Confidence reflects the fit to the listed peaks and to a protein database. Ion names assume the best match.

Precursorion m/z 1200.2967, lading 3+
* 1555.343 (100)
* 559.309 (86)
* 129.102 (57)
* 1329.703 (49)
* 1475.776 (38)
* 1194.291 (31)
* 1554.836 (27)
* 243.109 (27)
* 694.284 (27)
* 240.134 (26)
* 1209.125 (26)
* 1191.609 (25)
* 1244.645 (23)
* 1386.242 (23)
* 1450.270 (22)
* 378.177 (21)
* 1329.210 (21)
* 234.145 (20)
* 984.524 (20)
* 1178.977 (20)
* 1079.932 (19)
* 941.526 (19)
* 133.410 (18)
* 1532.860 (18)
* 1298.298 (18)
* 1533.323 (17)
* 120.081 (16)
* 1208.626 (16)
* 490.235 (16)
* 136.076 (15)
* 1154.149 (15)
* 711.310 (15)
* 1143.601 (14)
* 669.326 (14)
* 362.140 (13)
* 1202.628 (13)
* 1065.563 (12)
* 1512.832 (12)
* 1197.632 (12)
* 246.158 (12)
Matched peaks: 246.158 (y(2)); 1209.125 (y(23)^2); 1244.645 (y(24)^2); 1329.703 (y(26)^2); 1386.242 (y(27)^2); 1450.270 (y(28)^2); 1555.343 (y(30)^2); 1079.932 (y(31)^3); 362.140 (b(3)); 490.235 (b(4)); 941.526 (b(8)); 1143.601 (b(23)-17^2); 1329.210 (b(26)-18^2); 1194.291 (parent-18^3); 136.076 (immonium Y)
Top candidate: MTEKPIQLGLAGLGTVGSGVYETLCRN(deam)HALLEAR
Reliability: 65%
Also possible: something else (prob. 35%)
Measured neutral mass: 3597.868 Da

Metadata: The sample comes from Akkermansia muciniphila ATCC BAA-835. Sample details: strain: MucT (ATCC BAA-835); material: cells; medium: basal medium; treatment: vehicle control; time: 12 h. Proteins were subjected to digestion with trypsin. Instrument: Orbitrap Exploris 480, HCD.